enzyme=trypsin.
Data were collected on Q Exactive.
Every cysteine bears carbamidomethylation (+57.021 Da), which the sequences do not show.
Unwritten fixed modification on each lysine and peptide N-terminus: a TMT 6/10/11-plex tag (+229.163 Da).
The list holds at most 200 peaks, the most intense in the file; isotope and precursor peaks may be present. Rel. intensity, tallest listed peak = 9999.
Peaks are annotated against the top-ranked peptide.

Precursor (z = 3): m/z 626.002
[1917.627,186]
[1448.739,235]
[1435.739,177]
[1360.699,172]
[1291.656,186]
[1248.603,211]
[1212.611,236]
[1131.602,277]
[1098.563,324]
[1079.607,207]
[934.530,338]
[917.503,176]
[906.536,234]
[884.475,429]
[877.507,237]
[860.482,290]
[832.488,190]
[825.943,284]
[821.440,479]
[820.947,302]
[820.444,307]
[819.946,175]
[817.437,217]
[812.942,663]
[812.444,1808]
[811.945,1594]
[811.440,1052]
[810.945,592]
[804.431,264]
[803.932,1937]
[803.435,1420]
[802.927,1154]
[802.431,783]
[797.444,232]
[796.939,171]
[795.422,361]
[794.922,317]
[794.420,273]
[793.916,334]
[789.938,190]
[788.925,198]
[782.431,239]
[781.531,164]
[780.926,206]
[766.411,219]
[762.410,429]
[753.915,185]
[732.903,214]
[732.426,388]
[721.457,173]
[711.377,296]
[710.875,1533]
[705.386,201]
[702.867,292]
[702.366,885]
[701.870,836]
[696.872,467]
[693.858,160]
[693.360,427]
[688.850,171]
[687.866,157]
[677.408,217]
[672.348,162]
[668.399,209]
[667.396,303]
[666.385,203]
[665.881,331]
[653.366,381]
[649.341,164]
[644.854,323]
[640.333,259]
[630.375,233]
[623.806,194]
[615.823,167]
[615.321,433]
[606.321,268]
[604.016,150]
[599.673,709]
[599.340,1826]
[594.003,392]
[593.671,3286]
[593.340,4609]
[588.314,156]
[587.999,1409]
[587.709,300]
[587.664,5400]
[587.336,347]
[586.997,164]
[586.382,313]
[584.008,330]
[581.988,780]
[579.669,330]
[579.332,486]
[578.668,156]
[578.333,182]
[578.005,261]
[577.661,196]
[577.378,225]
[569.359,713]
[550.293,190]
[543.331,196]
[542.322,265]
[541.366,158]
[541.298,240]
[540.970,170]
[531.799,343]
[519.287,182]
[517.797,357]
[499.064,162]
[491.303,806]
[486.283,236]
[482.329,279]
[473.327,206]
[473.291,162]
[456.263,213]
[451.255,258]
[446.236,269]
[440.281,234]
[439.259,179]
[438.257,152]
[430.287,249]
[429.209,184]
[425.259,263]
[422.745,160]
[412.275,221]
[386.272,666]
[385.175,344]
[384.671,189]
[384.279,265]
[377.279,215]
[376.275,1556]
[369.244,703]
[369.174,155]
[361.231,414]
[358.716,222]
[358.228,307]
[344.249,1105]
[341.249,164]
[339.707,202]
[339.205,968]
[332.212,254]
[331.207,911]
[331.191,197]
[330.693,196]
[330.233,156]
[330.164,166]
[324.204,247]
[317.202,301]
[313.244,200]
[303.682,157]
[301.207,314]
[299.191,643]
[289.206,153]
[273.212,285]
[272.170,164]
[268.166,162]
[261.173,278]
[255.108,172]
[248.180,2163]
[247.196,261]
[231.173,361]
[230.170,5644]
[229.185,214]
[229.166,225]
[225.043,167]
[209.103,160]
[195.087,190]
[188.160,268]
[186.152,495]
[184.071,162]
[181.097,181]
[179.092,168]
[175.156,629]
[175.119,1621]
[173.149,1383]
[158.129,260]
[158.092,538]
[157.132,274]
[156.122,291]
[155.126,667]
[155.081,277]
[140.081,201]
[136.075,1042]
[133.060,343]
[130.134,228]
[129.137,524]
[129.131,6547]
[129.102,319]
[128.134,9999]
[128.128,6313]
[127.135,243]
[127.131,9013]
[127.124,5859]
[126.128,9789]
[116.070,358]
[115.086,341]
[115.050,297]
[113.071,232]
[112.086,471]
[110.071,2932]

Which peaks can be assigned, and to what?
mz,ion
112.086,imm. R-NH3
126.128,tag reporter
127.124,tag reporter
127.131,tag reporter
127.135,tag reporter
128.128,tag reporter
128.134,tag reporter
129.131,tag reporter
129.137,tag reporter
130.134,tag reporter
136.075,imm. Y
230.170,cleaved tag
231.173,cleaved tag 13C
324.204,y3^2
358.716,y4-H3PO4^2
376.275,y1
377.279,y1 13C
386.272,b1
422.745,y5-H3PO4^2
439.259,b5^2
451.255,y6-H3PO4^2
473.291,y2-H2O
482.329,b2-NH3
491.303,y2
531.799,b7^2
569.359,b3-NH3
586.382,b3
593.340,p-H3PO4^3
593.671,p-H3PO4^3 13C
594.003,p-H3PO4^3 13C2
630.375,y3-NH3
640.333,y9-H3PO4^2
696.872,y10-H3PO4^2
701.870,b10-H3PO4^2
702.366,b10-H3PO4^2 13C
702.867,b10-H3PO4^2 13C2
732.426,b4-NH3
860.482,b5-NH3
877.507,b5
906.536,a6
917.503,b6-NH3
934.530,b6
1131.602,b8-H3PO4

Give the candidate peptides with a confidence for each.
RLSYQGQS(+79.97)RDK
Posterior probability: 0.99